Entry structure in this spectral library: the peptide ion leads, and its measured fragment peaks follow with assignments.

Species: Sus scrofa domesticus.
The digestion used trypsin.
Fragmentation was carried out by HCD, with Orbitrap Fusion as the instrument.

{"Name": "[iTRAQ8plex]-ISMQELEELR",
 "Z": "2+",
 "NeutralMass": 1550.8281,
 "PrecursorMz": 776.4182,
 "ions": [
  {"mz": 110.072, "intensity": 233},
  {"mz": 136.076, "intensity": 192},
  {"mz": 139.087, "intensity": 129},
  {"mz": 141.093, "intensity": 324},
  {"mz": 143.101, "intensity": 202},
  {"mz": 145.098, "intensity": 82},
  {"mz": 145.112, "intensity": 92},
  {"mz": 147.110, "intensity": 330},
  {"mz": 149.117, "intensity": 103},
  {"mz": 157.097, "intensity": 86},
  {"mz": 158.093, "intensity": 77, "annotation": "y1-NH3"},
  {"mz": 159.104, "intensity": 158},
  {"mz": 161.111, "intensity": 106},
  {"mz": 163.111, "intensity": 71},
  {"mz": 175.119, "intensity": 578, "annotation": "y1"},
  {"mz": 201.181, "intensity": 289},
  {"mz": 203.184, "intensity": 607},
  {"mz": 205.191, "intensity": 205},
  {"mz": 219.191, "intensity": 208},
  {"mz": 221.194, "intensity": 359},
  {"mz": 223.201, "intensity": 115},
  {"mz": 225.100, "intensity": 71},
  {"mz": 237.153, "intensity": 203},
  {"mz": 271.177, "intensity": 127, "annotation": "y2-NH3"},
  {"mz": 281.141, "intensity": 99},
  {"mz": 285.679, "intensity": 224},
  {"mz": 288.203, "intensity": 676, "annotation": "y2"},
  {"mz": 304.224, "intensity": 179},
  {"mz": 305.206, "intensity": 298},
  {"mz": 323.217, "intensity": 178},
  {"mz": 334.207, "intensity": 87},
  {"mz": 376.245, "intensity": 567},
  {"mz": 390.296, "intensity": 167, "annotation": "a1"},
  {"mz": 391.236, "intensity": 72},
  {"mz": 417.244, "intensity": 188, "annotation": "y3"},
  {"mz": 418.292, "intensity": 643, "annotation": "b1"},
  {"mz": 419.304, "intensity": 69},
  {"mz": 451.313, "intensity": 293},
  {"mz": 462.272, "intensity": 114},
  {"mz": 501.329, "intensity": 146},
  {"mz": 546.287, "intensity": 87, "annotation": "y4"},
  {"mz": 565.324, "intensity": 79},
  {"mz": 629.392, "intensity": 105},
  {"mz": 634.324, "intensity": 86},
  {"mz": 659.375, "intensity": 242, "annotation": "y5"},
  {"mz": 709.387, "intensity": 77},
  {"mz": 739.372, "intensity": 68},
  {"mz": 744.421, "intensity": 893},
  {"mz": 788.413, "intensity": 146, "annotation": "y6"},
  {"mz": 829.473, "intensity": 146},
  {"mz": 859.453, "intensity": 217},
  {"mz": 893.466, "intensity": 100, "annotation": "b5"},
  {"mz": 942.551, "intensity": 81},
  {"mz": 969.497, "intensity": 88},
  {"mz": 970.489, "intensity": 141},
  {"mz": 987.513, "intensity": 244},
  {"mz": 1070.548, "intensity": 728},
  {"mz": 1183.632, "intensity": 999},
  {"mz": 1200.646, "intensity": 68},
  {"mz": 1201.644, "intensity": 69},
  {"mz": 1247.616, "intensity": 112, "annotation": "b8-NH3"},
  {"mz": 1267.644, "intensity": 175},
  {"mz": 1323.700, "intensity": 78},
  {"mz": 1341.729, "intensity": 260}
]}
Match confidence: 99%

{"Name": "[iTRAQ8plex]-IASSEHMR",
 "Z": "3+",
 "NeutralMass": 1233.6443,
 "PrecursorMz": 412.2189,
 "ions": [
  {"mz": 110.071, "intensity": 268, "annotation": "immonium H"},
  {"mz": 139.087, "intensity": 90},
  {"mz": 141.094, "intensity": 136},
  {"mz": 143.102, "intensity": 102},
  {"mz": 145.100, "intensity": 78},
  {"mz": 147.110, "intensity": 98},
  {"mz": 149.024, "intensity": 38},
  {"mz": 149.117, "intensity": 61},
  {"mz": 152.606, "intensity": 49},
  {"mz": 153.107, "intensity": 999},
  {"mz": 157.097, "intensity": 50},
  {"mz": 158.081, "intensity": 44},
  {"mz": 158.094, "intensity": 51, "annotation": "y1-NH3"},
  {"mz": 159.104, "intensity": 92},
  {"mz": 161.111, "intensity": 43},
  {"mz": 162.095, "intensity": 31},
  {"mz": 163.098, "intensity": 87},
  {"mz": 163.111, "intensity": 187},
  {"mz": 175.119, "intensity": 260, "annotation": "y1"},
  {"mz": 181.122, "intensity": 61},
  {"mz": 181.636, "intensity": 574},
  {"mz": 187.144, "intensity": 75},
  {"mz": 190.152, "intensity": 37},
  {"mz": 193.109, "intensity": 56},
  {"mz": 201.179, "intensity": 90},
  {"mz": 203.184, "intensity": 82},
  {"mz": 205.190, "intensity": 49},
  {"mz": 219.190, "intensity": 43},
  {"mz": 221.104, "intensity": 49},
  {"mz": 221.194, "intensity": 40},
  {"mz": 222.113, "intensity": 70, "annotation": "y3++"},
  {"mz": 223.200, "intensity": 26},
  {"mz": 234.133, "intensity": 134},
  {"mz": 249.099, "intensity": 77},
  {"mz": 252.144, "intensity": 44},
  {"mz": 262.127, "intensity": 27},
  {"mz": 267.109, "intensity": 74},
  {"mz": 269.106, "intensity": 76},
  {"mz": 289.133, "intensity": 57, "annotation": "y2-NH3"},
  {"mz": 304.225, "intensity": 59},
  {"mz": 305.207, "intensity": 172},
  {"mz": 306.160, "intensity": 161, "annotation": "y2"},
  {"mz": 336.130, "intensity": 31, "annotation": "int. SEH-H2O"},
  {"mz": 338.213, "intensity": 26},
  {"mz": 354.141, "intensity": 68, "annotation": "int. SEH"},
  {"mz": 362.265, "intensity": 561},
  {"mz": 374.229, "intensity": 80},
  {"mz": 390.297, "intensity": 60},
  {"mz": 392.241, "intensity": 47},
  {"mz": 418.292, "intensity": 312},
  {"mz": 419.303, "intensity": 34},
  {"mz": 426.192, "intensity": 75, "annotation": "y3-NH3"},
  {"mz": 441.174, "intensity": 41, "annotation": "int. SSEH"},
  {"mz": 443.218, "intensity": 201, "annotation": "y3"},
  {"mz": 451.313, "intensity": 97},
  {"mz": 484.212, "intensity": 31},
  {"mz": 489.329, "intensity": 71, "annotation": "b2"},
  {"mz": 512.211, "intensity": 30},
  {"mz": 554.256, "intensity": 29, "annotation": "y4-H2O"},
  {"mz": 572.267, "intensity": 60},
  {"mz": 608.317, "intensity": 34},
  {"mz": 659.293, "intensity": 93, "annotation": "y5"},
  {"mz": 746.326, "intensity": 107, "annotation": "y6"},
  {"mz": 817.362, "intensity": 62, "annotation": "y7"}
]}
Match confidence: 99%